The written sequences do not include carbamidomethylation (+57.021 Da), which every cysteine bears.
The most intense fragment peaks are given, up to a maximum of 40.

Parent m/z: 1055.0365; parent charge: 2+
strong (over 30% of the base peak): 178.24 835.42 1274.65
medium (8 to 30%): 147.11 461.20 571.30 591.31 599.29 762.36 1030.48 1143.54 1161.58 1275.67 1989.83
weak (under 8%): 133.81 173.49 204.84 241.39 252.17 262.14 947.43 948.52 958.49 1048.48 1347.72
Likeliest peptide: IQGYHYGQTIIPFTDLDK
Certainty: 99%
Alternative assignments: none close
PTMs: none; Chemical formula: C98H145N23O29; Share of listed intensity explained: 74%; Backbone bonds with an ion: 9 of 17; Observed mass: 2108.058 Da
Labelled peaks: 147.11 (y1); 262.14 (y2); 591.31 (y5); 835.42 (y7); 948.52 (y8); 1347.72 (y12); 599.29 (b5); 762.36 (b6); 947.43 (b8); 1048.48 (b9); 1161.58 (b10); 1274.65 (b11); 1030.48 (b9-H2O); 1143.54 (b10-H2O); 571.30 (a5); 461.20 (internal-PFTD)

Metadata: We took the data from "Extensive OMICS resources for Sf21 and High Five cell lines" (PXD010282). The study's record names Spodoptera frugiperda and Trichoplusia ni. Conditions of this sample: strain: High Five; material: cells; extract: tryptic peptides, high pH reversed-phase prefractionated; method: MaxQuant Andromeda peak list, HCD FTMS. For digestion, trypsin was used. The peak lists were processed by MaxQuant, which moves fragments of known charge to their 1+ m/z.